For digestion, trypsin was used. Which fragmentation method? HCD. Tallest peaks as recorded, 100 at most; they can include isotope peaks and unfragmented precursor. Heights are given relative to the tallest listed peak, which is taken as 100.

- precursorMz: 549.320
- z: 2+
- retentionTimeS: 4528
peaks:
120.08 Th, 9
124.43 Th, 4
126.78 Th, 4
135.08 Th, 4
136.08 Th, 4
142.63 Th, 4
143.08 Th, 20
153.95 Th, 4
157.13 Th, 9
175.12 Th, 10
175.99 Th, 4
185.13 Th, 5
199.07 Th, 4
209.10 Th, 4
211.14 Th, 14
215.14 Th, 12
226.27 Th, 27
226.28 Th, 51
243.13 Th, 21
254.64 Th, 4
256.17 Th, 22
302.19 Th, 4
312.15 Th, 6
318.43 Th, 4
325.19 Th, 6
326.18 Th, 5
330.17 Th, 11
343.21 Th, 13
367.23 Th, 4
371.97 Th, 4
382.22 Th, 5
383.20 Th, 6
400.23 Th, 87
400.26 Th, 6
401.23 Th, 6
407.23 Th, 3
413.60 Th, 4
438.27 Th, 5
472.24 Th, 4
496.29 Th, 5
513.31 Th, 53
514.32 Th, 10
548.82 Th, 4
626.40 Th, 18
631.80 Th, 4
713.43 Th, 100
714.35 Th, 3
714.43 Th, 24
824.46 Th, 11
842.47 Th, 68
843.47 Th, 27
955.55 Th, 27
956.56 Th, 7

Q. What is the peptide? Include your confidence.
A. AALESLLGPAR
Conf.: 0.99

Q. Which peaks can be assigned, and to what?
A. 175.12 is y1; 343.21 is y3; 400.23 is y4; 513.31 is y5; 626.40 is y6; 713.43 is y7; 842.47 is y8; 955.55 is y9; 143.08 is b2; 256.17 is b3; 472.24 is b5; 326.18 is y3-17; 382.22 is y4-18; 383.20 is y4-17; 496.29 is y5-17; 824.46 is y8-18; 157.13 is internal AL-28; 185.13 is internal AL; 215.14 is internal LE-28; 243.13 is internal LE; 312.15 is internal LES-18; 330.17 is internal LES; 401.23 is y4 isotope; 514.32 is y5 isotope; 714.43 is y7 isotope; 843.47 is y8 isotope; 956.56 is y9 isotope

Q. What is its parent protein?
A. Uncharacterized protein (CHLRE_06g301450v5, A0A2K3DR01, Chlamydomonas reinhardtii), residues 8 to 18; number of other genes with the same peptide: 3.